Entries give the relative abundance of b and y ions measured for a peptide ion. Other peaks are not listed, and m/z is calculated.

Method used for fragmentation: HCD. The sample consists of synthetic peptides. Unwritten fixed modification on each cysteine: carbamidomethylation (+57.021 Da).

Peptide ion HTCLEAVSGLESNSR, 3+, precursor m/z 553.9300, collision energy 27
175.119 = 10 = y1
239.114 = 20 = b2
256.618 = 10 = b4 2+
262.151 = 40 = y2
321.139 = 130 = b5 2+
353.180 = 100 = y6 2+
356.658 = 230 = b6 2+
376.194 = 100 = y3
381.691 = 30 = y7 2+
399.145 = 40 = b3
406.192 = 140 = b7 2+
425.207 = 120 = y8 2+
449.708 = 110 = b8 2+
463.226 = 529 = y4
474.741 = 10 = y9 2+
512.229 = 90 = b4
592.269 = 939 = y5
641.271 = 360 = b5
705.353 = 260 = y6
712.308 = 999 = b6
762.374 = 509 = y7
811.377 = 350 = b7
849.406 = 949 = y8
898.409 = 80 = b8
948.474 = 50 = y9
955.430 = 340 = b9
1019.512 = 20 = y10
1068.514 = 30 = b10

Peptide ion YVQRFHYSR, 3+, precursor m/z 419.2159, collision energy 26
175.119 = 20 = y1
262.151 = 30 = y2
263.139 = 70 = b2
274.153 = 10 = b4 2+
281.640 = 30 = y4 2+
416.217 = 60 = b6 2+
425.214 = 140 = y3
433.225 = 80 = y6 2+
497.254 = 999 = y7 2+
497.748 = 500 = b7 2+
546.789 = 500 = y8 2+
547.299 = 280 = b4
562.273 = 20 = y4

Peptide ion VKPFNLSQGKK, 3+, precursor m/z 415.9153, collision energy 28
147.113 = 200 = y1
228.171 = 90 = b2
274.164 = 20 = y5 2+
275.208 = 30 = y2
332.229 = 70 = y3
387.727 = 20 = y7 2+
460.288 = 90 = y4
461.261 = 50 = y8 2+
509.788 = 999 = y9 2+
547.320 = 290 = y5
573.835 = 120 = y10 2+
586.335 = 50 = b5
660.404 = 110 = y6
699.419 = 10 = b6
774.447 = 310 = y7
921.515 = 190 = y8

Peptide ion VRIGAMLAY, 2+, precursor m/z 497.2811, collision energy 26
182.081 = 849 = y1
253.118 = 440 = y2
256.177 = 20 = b2
314.684 = 40 = b6 2+
366.202 = 20 = y3
371.226 = 160 = b7 2+
406.744 = 90 = b8 2+
497.319 = 80 = b5
628.360 = 460 = b6
741.444 = 939 = b7
812.481 = 999 = b8

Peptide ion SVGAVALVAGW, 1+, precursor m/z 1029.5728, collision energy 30
187.108 = 95 = b2
205.097 = 143 = y1
244.129 = 119 = b3
262.119 = 262 = y2
315.166 = 571 = b4
333.156 = 190 = y3
414.235 = 404 = b5
485.272 = 856 = b6
598.356 = 999 = b7
697.424 = 238 = b8

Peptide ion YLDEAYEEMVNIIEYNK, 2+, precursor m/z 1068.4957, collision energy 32
147.113 = 180 = y1
261.156 = 559 = y2
277.155 = 470 = b2
392.182 = 889 = b3
424.219 = 769 = y3
521.224 = 280 = b4
553.262 = 999 = y4
592.261 = 330 = b5
666.346 = 809 = y5
755.325 = 50 = b6
779.430 = 290 = y6
884.367 = 50 = b7
893.473 = 809 = y7
992.541 = 410 = y8
1013.410 = 30 = b8
1123.582 = 390 = y9
1144.450 = 50 = b9
1252.624 = 390 = y10
1381.667 = 430 = y11
1544.730 = 300 = y12
1615.767 = 120 = y13

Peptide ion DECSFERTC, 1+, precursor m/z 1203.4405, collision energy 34
179.048 = 70 = y1
245.077 = 160 = b2
280.096 = 240 = y2
405.107 = 270 = b3
436.197 = 599 = y3
492.139 = 150 = b4
565.240 = 90 = y4
639.208 = 80 = b5
712.308 = 100 = y5
768.250 = 70 = b6
799.340 = 150 = y6
924.352 = 340 = b7
959.371 = 450 = y7
1025.399 = 160 = b8
1088.414 = 999 = y8

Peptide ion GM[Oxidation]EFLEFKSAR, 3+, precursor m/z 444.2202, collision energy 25
175.119 = 100 = y1
205.064 = 170 = b2
231.145 = 20 = y4 2+
246.156 = 10 = y2
304.679 = 250 = y5 2+
333.188 = 150 = y3
334.107 = 40 = b3
369.201 = 70 = y6 2+
425.743 = 280 = y7 2+
461.283 = 80 = y4
499.277 = 350 = y8 2+
563.798 = 999 = y9 2+
608.352 = 120 = y5
737.394 = 90 = y6
850.478 = 60 = y7

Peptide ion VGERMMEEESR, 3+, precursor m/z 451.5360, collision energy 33
157.097 = 20 = b2
175.119 = 50 = y1
262.151 = 180 = y2
391.194 = 60 = y3
442.241 = 20 = b4
520.236 = 90 = y4
534.234 = 60 = y8 2+
573.281 = 20 = b5
589.744 = 30 = b10 2+
598.755 = 90 = y9 2+
627.266 = 999 = y10 2+
649.279 = 70 = y5
704.322 = 20 = b6
780.319 = 40 = y6
833.364 = 10 = b7
911.360 = 40 = y7

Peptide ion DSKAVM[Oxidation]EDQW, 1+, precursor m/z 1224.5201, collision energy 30
331.161 = 260 = b3
333.156 = 190 = y2
402.198 = 999 = b4
501.267 = 979 = b5
648.302 = 240 = b6
724.261 = 350 = y5
777.345 = 400 = b7
823.329 = 160 = y6
892.372 = 739 = b8
1020.430 = 390 = b9
1022.461 = 170 = y8
1109.493 = 170 = y9